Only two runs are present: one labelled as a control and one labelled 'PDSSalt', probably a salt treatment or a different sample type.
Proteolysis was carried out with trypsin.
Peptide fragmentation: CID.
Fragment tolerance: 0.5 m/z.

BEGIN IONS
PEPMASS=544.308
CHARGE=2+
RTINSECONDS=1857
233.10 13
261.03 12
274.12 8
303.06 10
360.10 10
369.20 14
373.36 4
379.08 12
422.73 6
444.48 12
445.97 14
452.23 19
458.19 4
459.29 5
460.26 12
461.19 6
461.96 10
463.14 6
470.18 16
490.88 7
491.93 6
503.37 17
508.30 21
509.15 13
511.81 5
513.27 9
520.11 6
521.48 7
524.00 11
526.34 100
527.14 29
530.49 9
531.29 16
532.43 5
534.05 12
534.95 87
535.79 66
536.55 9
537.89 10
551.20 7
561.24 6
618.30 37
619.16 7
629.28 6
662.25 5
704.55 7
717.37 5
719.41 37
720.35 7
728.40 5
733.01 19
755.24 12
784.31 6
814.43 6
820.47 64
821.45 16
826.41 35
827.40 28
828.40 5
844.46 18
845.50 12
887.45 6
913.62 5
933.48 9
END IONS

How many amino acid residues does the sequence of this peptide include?
Residues: 11.

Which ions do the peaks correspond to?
{"274.12": "y2", "373.36": "y3", "460.26": "y4", "531.29": "y5", "618.30": "y6", "719.41": "y7", "360.10": "y7 2+", "820.47": "y8", "933.48": "y9", "369.20": "b4", "470.18": "b5", "814.43": "b9", "913.62": "b10", "513.27": "y5-H2O", "452.23": "b5-H2O", "534.95": "prec-H2O 2+", "532.43": "y5 iso1", "619.16": "y6 iso1", "720.35": "y7 iso1", "821.45": "y8 iso1"}

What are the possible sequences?
GPITTSASVVR (confident)

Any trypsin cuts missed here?
None present.

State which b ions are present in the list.
b4, b5, b9 and b10.

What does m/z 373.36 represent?
Ion y3 is the peak at m/z 373.36: the last 3 residues (VVR), charge 1+.

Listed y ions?
y2, y3, y4, y5, y6, y7, y8 and y9.